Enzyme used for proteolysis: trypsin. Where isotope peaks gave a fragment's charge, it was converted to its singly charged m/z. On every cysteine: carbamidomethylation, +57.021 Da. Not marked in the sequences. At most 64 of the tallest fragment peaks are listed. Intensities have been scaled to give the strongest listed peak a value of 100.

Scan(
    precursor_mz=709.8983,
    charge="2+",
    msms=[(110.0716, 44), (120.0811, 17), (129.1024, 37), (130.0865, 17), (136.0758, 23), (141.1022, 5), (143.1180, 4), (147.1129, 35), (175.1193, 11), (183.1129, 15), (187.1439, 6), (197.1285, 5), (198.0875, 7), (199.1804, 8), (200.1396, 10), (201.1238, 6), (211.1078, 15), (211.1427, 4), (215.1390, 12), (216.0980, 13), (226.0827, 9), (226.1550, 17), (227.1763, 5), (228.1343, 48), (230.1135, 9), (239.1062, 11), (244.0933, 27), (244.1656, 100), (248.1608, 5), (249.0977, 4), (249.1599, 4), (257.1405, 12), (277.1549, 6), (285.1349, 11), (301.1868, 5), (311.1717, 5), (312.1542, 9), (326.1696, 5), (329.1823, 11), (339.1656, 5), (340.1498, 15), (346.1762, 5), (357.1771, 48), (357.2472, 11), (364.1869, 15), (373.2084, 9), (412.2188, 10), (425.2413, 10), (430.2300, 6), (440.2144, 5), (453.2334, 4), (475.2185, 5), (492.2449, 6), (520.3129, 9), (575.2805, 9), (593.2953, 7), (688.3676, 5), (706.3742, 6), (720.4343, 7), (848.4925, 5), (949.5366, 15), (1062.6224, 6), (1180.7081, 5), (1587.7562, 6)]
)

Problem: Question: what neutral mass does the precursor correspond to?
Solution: Applying (m/z − 1.00728) × 2 yields 1417.782 Da.

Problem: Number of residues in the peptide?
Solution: 12 residues.

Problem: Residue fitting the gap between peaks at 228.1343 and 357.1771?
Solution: Difference 129.0428, in line with glutamate (E) (residue mass 129.0426).

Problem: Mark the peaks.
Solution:
y1+ +K 147.11
y2+ +P 244.17
y3+ +I 357.25
y4+ +Y 520.31
y6+ +SI 720.43
y7+ +Q 848.49
y8+ +T 949.54
y9+ +L 1062.62
b2+ +IN 228.13
b3+ +E 357.18
y1-H2O+ 129.10
y1-NH3+ 130.09
y2-H2O+ 226.16
b2-NH3+ 211.11
b3-H2O+ 339.17
b3-NH3+ 340.15
b4-NH3+ 453.23
a2+ 200.14
a3+ 329.18
internal-SI-H2O 183.11
internal-LT-CO 187.14
internal-LT-H2O 197.13
internal-QS-H2O 198.09
internal-SI 201.12
internal-IP 211.14
internal-LT 215.14
internal-QS 216.10
internal-NE-H2O 226.08
internal-TQ 230.11
internal-NE 244.09
internal-IY-CO 249.16
internal-IY 277.15
internal-SIY-H2O 346.18
internal-SIY 364.19
internal-LTQS 430.23
internal-QSIY 492.24
imm(Y) 136.08

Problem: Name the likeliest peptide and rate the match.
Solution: INELTQSIYIPK (0.99)

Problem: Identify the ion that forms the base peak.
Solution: The signal at m/z 244.1656 corresponds to y2+, namely the last 2 residues (PK), charge 1+.